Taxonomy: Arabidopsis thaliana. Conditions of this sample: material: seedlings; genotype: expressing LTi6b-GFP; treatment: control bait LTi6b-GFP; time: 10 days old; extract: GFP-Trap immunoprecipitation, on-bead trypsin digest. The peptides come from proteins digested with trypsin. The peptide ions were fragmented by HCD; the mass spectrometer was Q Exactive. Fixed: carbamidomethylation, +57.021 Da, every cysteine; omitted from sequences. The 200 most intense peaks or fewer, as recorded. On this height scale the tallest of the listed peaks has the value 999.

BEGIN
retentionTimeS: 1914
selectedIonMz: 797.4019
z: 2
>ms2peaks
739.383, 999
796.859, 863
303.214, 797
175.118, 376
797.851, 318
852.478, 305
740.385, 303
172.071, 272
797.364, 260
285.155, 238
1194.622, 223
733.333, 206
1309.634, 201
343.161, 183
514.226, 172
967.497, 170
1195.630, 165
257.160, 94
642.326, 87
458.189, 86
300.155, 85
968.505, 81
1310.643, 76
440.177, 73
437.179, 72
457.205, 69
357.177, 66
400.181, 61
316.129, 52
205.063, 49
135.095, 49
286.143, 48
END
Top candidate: [Carbamyl]-GALDGGLDIPHSDKR - fairly confident
Modified residues: carbamylation on the N-terminus | Theoretical neutral mass: 1592.7907 Da | Precursor mass error: -0.9 ppm | Explained intensity: 72% | Bond coverage: 11 of 14 | Neutral mass: 1592.789 Da
Peak assignments: 175.118 y1; 303.214 y2; 642.326 y5; 739.383 y6; 852.478 y7; 967.497 y8; 1194.622 y11; 1309.634 y12; 172.071 b2; 285.155 b3; 400.181 b4; 457.205 b5; 514.226 b6; 257.160 a3; 300.155 internal ALD; 343.161 internal LDGG; 357.177 internal ALDG; 437.179 internal PHSD; 740.385 y6 isotope; 968.505 y8 isotope; 1195.630 y11 isotope; 1310.643 y12 isotope